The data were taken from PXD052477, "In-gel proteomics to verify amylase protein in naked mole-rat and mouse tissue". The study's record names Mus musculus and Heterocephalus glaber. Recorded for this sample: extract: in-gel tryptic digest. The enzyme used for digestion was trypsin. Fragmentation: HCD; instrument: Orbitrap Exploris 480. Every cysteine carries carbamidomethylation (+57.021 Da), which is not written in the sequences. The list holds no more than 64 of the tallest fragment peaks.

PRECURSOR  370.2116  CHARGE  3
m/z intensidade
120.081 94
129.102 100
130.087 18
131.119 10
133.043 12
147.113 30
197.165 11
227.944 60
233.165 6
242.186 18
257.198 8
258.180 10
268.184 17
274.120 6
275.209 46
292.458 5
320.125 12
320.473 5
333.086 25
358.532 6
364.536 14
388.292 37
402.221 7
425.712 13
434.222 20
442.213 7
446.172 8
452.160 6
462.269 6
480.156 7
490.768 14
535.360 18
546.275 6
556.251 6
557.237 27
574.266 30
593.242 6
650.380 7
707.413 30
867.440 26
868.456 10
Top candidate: KLCGDFLKK
Posterior probability: 0.99
Competing matches: none in contention
Chemical formula: C50H85N13O13S; Calculated mass: 1107.6111 Da; Mass error: +1.7 ppm; Bond coverage: 8 of 8; Source protein: Uncharacterized protein KIAA0513 homolog isoform X2 (Kiaa0513, G5BJF5); Position in protein: 374-382; Neutral mass: 1107.613 Da; Stretches of unproven order: none
Ions assigned:
ion	m/z
immonium F	120.081
y(1)-18	129.102
y(1)-17	130.087
immonium C(cam)	133.043
y(1)	147.113
b(2)	242.186
y(2)-18	257.198
y(2)-17	258.180
y(4)^2	268.184
int(LC)	274.120
y(2)	275.209
int(GDF)	320.125
int(CGD)	333.086
p-17^3	364.536
y(3)	388.292
b(3)	402.221
y(7)-17^2	425.712
y(7)^2	434.222
b(4)-17	442.213
int(LCGD)	446.172
int(CGDF)	480.156
y(8)^2	490.768
y(4)	535.360
a(5)	546.275
b(5)-18	556.251
b(5)-17	557.237
b(5)	574.266
y(5)	650.380
y(6)	707.413
y(7)	867.440